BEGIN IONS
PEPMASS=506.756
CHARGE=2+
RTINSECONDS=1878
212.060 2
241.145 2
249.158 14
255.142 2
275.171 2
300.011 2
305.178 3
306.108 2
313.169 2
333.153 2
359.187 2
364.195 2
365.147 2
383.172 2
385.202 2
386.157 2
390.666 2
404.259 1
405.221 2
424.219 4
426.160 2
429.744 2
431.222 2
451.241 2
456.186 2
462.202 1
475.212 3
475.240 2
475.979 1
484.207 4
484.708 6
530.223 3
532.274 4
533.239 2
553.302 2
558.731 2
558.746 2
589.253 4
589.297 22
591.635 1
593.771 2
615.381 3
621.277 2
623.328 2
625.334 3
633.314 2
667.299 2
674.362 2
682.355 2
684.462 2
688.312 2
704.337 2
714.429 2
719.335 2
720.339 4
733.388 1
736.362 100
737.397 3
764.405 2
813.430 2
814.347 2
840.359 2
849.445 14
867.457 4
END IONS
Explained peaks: 275.171 (y3), 532.274 (y5), 589.297 (y6), 736.362 (y7), 849.445 (y8), 424.219 (b3), 719.335 (y7-NH3), 720.339 (b6-H2O), 249.158 (a2), 333.153 (internal FGQ)
Leading candidate: YIFGQEGAK
P(correct): 98%
PTMs: none
Chemical formula: C47H69N11O14
Calculated monoisotopic mass: 1011.5025 Da
Bonds covered: 5 of 8
Observed mass: 1011.497 Da
Peptide ends: one end was not made by the enzyme
Order not shown by the fragments: Q5-E6, G7-K9

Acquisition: Sample from Flavobacterium johnsoniae. Recorded for this sample: medium: CYE medium. Proteolysis was carried out with trypsin. The mass spectrometer was timsTOF Pro.